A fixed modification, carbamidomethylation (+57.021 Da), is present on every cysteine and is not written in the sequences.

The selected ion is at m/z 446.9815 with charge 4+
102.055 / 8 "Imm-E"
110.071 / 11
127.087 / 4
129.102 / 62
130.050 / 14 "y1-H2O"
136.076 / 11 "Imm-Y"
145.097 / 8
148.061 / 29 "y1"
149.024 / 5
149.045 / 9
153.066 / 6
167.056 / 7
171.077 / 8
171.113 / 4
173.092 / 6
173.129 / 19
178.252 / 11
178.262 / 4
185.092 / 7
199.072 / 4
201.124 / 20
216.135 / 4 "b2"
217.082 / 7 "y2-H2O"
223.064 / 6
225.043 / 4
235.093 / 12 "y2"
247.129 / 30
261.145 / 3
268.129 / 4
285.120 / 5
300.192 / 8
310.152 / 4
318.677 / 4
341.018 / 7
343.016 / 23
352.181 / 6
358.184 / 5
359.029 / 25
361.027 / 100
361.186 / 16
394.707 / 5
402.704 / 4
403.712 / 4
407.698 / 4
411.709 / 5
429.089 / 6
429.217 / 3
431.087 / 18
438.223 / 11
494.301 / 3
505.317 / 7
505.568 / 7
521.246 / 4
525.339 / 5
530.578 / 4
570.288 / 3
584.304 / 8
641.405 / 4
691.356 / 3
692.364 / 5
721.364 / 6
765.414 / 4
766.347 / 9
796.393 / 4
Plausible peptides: {"KSSVDQAGKYSKTVASE": 0.90}
Mods: none
Calculated mass: 1783.8952 Da
Matched intensity: 13%
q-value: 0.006
Source protein: U3 small nucleolar ribonucleoprotein protein MPP10 (MPHOSPH10, O00566)
Organism: Homo sapiens
Observed mass: 1783.897 Da

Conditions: The sample comes from Homo sapiens. Conditions of this sample: material: cell lysate affinity pull-down; extract: anti-HA pull-down. The protease here was Glu-C. Instrument: Orbitrap Fusion Lumos (fragmentation by HCD).